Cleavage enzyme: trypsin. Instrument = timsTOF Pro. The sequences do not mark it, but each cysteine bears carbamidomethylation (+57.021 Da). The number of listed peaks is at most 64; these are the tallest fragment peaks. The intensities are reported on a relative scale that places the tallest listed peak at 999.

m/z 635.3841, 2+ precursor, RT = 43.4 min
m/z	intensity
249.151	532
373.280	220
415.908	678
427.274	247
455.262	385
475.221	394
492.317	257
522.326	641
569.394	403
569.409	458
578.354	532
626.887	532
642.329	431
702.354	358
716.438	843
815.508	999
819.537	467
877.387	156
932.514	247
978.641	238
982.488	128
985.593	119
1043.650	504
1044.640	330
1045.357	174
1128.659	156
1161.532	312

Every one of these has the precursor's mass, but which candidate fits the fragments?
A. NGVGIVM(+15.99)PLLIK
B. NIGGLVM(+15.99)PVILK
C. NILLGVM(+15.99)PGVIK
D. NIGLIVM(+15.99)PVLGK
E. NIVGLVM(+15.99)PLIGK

NIGGLVM(+15.99)PVILK, choice B.

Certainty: confident, 99%
Fragment ions:
815.508,y7+
716.438,y6+
578.354,y11++
569.409,y5+
455.262,b5+
978.641,y10-CH4SO+
373.280,y3+
985.593,y9+